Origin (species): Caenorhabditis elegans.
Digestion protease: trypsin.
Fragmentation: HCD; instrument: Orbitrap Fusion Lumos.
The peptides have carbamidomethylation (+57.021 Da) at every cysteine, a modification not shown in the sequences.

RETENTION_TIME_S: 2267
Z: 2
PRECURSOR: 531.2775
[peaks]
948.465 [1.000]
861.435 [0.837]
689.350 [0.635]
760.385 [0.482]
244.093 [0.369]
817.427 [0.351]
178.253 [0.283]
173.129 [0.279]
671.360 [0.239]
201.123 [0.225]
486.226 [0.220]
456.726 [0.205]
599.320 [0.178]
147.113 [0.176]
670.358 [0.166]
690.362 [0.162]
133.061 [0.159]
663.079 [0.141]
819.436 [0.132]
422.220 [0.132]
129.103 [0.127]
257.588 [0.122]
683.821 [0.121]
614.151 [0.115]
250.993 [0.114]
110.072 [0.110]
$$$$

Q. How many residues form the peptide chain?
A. It contains 10 residues.

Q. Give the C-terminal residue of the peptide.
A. It is lysine (K).

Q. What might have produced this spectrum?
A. LSTANEEGLK 99%

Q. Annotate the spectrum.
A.
* 147.113 = y1+
* 689.350 = y6+
* 760.385 = y7+
* 861.435 = y8+
* 948.465 = y9+
* 201.123 = b2+
* 129.103 = y1-H2O+
* 173.129 = a2+
* 244.093 = NE internal

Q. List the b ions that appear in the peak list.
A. b2.

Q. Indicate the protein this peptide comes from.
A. NADPH--cytochrome P450 reductase (emb-8, Q09590), residues 397 to 406.